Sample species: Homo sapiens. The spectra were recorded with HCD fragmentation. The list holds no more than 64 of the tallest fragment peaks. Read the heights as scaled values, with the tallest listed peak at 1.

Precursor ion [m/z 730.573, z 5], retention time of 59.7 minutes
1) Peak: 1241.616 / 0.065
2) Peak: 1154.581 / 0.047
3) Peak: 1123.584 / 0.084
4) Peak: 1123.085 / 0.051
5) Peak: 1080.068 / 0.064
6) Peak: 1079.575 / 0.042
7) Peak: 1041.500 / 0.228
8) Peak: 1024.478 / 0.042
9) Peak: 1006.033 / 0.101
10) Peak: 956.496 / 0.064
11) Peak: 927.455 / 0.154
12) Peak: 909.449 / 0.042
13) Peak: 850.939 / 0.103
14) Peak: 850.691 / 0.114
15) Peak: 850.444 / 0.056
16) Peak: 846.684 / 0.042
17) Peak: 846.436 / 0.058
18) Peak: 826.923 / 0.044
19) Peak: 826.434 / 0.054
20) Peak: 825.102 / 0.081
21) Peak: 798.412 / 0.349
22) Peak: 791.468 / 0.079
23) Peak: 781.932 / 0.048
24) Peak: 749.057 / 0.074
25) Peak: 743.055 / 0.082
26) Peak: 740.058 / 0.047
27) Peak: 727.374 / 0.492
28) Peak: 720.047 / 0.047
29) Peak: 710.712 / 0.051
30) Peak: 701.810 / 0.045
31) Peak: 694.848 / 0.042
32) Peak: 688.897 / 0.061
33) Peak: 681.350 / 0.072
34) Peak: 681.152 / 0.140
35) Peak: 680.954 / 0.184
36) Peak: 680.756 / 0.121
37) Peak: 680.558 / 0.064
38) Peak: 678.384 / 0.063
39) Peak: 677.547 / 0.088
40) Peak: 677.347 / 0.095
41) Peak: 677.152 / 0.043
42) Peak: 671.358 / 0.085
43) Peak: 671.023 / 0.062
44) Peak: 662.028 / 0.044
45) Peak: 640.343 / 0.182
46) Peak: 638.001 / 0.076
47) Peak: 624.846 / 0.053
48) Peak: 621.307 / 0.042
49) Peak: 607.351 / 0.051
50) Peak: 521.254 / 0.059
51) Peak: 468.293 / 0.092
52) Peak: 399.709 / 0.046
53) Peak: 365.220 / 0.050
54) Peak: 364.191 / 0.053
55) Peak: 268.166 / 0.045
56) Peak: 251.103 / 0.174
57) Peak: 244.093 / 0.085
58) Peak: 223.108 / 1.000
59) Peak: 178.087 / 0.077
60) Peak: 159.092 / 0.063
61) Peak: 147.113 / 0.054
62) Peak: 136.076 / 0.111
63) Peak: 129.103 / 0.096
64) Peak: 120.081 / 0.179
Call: SYPPAVIEALKDVDKWSFDVFSLNEASGDHALK
Estimated confidence: very likely, 90%
PTMs: none; Chemical formula: C167H250N40O52; Protein match: Dual specificity calcium/calmodulin-dependent 3',5'-cyclic nucleotide phosphodiesterase 1C (PDE1C, Q14123); Protein positions: 154-186; Observed mass: 3647.829 Da
Fragment matches: 120.081: F immonium, 129.103: y1-H2O, 136.076: Y immonium, 147.113: y1, 159.092: W immonium, 223.108: a2, 244.093: int(NE), 251.103: b2, 268.166: int(PAV), 364.191: y7^2, 365.220: int(PPAV), 399.709: y8^2, 468.293: y4, 521.254: y10^2, 607.351: int(PPAVIE), 621.307: y12^2, 640.343: y6, 694.848: y13^2, 727.374: y7, 798.412: y8, 909.449: y9-H2O, 927.455: y9, 1024.478: y10-NH3, 1041.500: y10, 1154.581: y11, 1241.616: y12